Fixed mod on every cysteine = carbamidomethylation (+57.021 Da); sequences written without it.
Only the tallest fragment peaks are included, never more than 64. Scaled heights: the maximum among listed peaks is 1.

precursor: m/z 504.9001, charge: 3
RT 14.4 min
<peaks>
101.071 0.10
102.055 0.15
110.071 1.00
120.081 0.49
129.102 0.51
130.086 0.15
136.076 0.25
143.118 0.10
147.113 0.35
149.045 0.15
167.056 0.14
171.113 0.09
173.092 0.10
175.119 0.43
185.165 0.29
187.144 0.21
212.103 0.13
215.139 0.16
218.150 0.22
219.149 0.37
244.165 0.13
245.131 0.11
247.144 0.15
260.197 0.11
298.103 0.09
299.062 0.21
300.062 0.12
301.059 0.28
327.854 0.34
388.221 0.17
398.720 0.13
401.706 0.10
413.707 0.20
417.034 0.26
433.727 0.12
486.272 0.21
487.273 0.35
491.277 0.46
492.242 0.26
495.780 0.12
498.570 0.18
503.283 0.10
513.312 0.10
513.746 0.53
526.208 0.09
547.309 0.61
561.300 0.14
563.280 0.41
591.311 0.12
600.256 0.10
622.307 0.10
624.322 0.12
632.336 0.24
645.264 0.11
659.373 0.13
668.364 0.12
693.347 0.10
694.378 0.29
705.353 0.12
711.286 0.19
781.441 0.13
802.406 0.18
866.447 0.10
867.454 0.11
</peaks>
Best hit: HQEMGQPNVSTER
Conf.: confident
PTMs: none
Molecular formula: C60H97N21O23S
Theoretical neutral mass: 1511.6787 Da
Error: -0.1 ppm
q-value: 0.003
Observed mass: 1511.678 Da
Order taken from the database: H1-M4, G5-Q6, S10-E12
Assigned peaks: 101.071 [imm Q], 102.055 [imm E], 110.071 [imm H], 175.119 [y1], 401.706 [y7^2], 492.242 [y4], 526.208 [b4], 591.311 [y5], 705.353 [y6], 711.286 [b6], 802.406 [y7]
Probably mixed in: HTDAGYPHASEVAR/3 at m/z 504.24, with 561.300 [y5], 632.336 [y6], 645.264 [b6], 866.447 [y8]

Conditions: The sample was digested using trypsin. Tandem mass spectra were obtained on Orbitrap Exploris 480 by means of HCD fragmentation.